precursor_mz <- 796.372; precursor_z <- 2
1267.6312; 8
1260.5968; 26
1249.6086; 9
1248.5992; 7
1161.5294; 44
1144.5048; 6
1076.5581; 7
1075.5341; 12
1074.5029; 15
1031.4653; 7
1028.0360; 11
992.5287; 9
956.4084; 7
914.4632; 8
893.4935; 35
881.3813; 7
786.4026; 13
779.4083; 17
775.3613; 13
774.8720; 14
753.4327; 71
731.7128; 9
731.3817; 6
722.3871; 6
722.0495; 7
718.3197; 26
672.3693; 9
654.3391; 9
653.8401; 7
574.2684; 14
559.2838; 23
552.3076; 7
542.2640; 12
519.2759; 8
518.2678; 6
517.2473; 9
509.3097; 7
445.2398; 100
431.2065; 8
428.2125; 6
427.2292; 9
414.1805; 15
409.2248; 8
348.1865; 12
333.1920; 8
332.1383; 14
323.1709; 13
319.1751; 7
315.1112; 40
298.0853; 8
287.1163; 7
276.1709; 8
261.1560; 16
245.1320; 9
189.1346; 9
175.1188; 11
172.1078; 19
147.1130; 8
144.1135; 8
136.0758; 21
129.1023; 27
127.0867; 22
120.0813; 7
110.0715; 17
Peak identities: 445.2398 y4 | 1161.5294 y10 | 315.1112 b2-NH3 | 129.1023 y1-H2O | 1260.5968 y11 | 559.2838 y5 | 172.1078 b1 | 261.1560 y2 | 414.1805 b3-NH3 | 1074.5029 y9 | 332.1383 b2 | 786.4026 y7 | 542.2640 y5-NH3 | 348.1865 y3 | 427.2292 y4-H2O | 672.3693 y6 | 144.1135 a1 | 147.1130 y1 | 431.2065 b3 | 914.4632 y8 | 428.2125 y4-NH3 | 1144.5048 y10-NH3
Putative peptide: [+43.0058]-KC[+57.0215]VSC[+57.0215]QNLNPSNK, 99%
Modifications: carbamylation on the N-terminus, carbamidomethylation on C2 and carbamidomethylation on C5
Elemental formula: C62H106N22O23S2
Theoretical neutral mass: 1590.7243 Da
Source protein: E3 SUMO-protein ligase RanBP2 (RANBP2, P49792)
Order taken from the database: none

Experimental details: Material from Homo sapiens was analysed. Conditions of this sample: strain: LoVo. Proteolysis: trypsin. Dissociation method: HCD.